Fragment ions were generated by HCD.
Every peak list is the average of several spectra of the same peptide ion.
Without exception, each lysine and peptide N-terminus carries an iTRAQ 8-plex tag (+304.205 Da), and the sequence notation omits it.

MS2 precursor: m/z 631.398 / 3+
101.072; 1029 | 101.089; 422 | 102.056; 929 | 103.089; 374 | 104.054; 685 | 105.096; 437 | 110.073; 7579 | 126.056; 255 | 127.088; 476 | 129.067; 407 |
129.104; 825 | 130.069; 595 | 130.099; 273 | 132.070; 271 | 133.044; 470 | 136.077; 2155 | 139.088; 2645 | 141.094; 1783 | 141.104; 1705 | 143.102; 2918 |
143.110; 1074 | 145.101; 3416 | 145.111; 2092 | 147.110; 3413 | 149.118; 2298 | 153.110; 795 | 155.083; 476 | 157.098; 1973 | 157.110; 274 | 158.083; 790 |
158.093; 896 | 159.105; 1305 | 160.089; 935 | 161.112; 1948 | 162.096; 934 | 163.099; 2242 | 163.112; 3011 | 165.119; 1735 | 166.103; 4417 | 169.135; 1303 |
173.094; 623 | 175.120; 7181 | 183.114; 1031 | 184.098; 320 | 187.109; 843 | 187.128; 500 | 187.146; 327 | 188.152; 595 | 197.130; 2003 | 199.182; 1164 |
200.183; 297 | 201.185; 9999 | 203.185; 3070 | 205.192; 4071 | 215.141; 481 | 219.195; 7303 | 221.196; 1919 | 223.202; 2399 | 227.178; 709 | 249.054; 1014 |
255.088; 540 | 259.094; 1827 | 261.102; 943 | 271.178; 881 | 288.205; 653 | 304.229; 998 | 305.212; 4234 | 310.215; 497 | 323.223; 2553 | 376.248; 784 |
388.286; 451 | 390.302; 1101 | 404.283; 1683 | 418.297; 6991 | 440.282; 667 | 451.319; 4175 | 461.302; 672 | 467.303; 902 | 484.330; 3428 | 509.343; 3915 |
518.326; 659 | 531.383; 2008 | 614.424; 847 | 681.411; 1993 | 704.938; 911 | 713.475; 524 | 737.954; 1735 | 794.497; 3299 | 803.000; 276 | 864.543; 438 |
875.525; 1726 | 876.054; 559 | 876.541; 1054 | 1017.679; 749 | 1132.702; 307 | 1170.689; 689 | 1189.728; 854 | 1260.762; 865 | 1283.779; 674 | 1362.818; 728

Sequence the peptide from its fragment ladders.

Precursor m/z 631.398 at 3+ works out to 1891.172 Da neutral mass.

For the y series, read from the C-terminus and start from water plus a proton (19.018):
y1 175.120: +156.102 = R
y2 288.205: +113.085 = L/I
y4 484.330: +196.125 = a gap that could be P + V
y6 1017.679: +533.349 = a gap that could be K(+304.21) + T
y7 1132.702: +115.023 = D
y8 1189.728: +57.026 = G
y9 1260.762: +71.034 = A
Difference between MH+ and the last y ion: 631.42 = a gap of unknown composition

b series (read from the N-terminus; start 1.007, a proton):
b1 418.297: +417.290 = L/I with the terminal +304.21
b2 531.383: +113.086 = L/I
b(n) 875.525: +344.142 = a gap of unknown composition

Joining the ladders at b 531.383 and y 1260.762: 101.04 = T

Combined: LLTAGD[533.349 Da][196.125 Da]LR. These steps give only the mass of each gap. L stands for leucine or isoleucine, which have the same mass.

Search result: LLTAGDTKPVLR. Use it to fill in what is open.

- TK(+304.21): calculated 533.348, observed 533.349
- PV: calculated 196.121, observed 196.125
The whole peptide comes to 1891.172 Da, against 1891.172 measured.

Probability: 99%
Fragment assignments:
y1 175.120
y2 288.205
y4 484.330
y6 1017.679
y6^2+ 509.343
y7 1132.702
y8 1189.728
y9 1260.762
y10^2+ 681.411
y11^2+ 737.954
b1 418.297
b2 531.383
b6 875.525
b8^2+ 704.938
b10^2+ 803.000
y1-H2O 157.110
y1-NH3 158.093
y2-NH3 271.178
y4-NH3 467.303
b3-H2O 614.424
a1 390.302
internal PVL 310.215
cleaved tag 305.212
b6 isotope 876.541